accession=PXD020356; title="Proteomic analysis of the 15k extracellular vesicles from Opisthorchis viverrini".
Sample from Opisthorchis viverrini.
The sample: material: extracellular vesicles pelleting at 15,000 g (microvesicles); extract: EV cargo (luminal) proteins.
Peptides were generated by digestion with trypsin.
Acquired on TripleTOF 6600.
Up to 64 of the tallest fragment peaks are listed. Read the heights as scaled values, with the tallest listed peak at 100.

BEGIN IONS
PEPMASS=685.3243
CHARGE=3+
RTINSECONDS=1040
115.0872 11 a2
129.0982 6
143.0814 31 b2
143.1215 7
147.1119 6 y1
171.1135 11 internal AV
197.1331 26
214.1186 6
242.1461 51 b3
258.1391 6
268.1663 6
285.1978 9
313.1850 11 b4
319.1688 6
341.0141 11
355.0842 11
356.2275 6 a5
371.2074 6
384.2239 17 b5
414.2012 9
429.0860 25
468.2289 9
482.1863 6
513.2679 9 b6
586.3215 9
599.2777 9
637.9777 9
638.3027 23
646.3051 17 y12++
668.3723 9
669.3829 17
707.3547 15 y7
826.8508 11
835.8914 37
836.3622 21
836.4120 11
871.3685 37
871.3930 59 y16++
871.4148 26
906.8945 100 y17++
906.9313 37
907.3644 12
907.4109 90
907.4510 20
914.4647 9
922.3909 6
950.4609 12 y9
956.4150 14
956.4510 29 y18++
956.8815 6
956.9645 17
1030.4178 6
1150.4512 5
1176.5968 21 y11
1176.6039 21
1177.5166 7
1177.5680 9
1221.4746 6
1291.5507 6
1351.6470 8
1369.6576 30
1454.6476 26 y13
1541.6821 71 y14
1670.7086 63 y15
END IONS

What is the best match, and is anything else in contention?
1. AAVAAESYDPEKDDGSTTVK | 99%

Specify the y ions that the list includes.
y1, y7, y9, y11, y12, y13, y14, y15, y16, y17 and y18.

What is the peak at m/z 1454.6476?
That peak, m/z 1454.6476, is y13: the last 13 residues (YDPEKDDGSTTVK), charge 1+.

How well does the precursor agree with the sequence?
The deviation from the calculated m/z of 685.3235 is +1.1 ppm.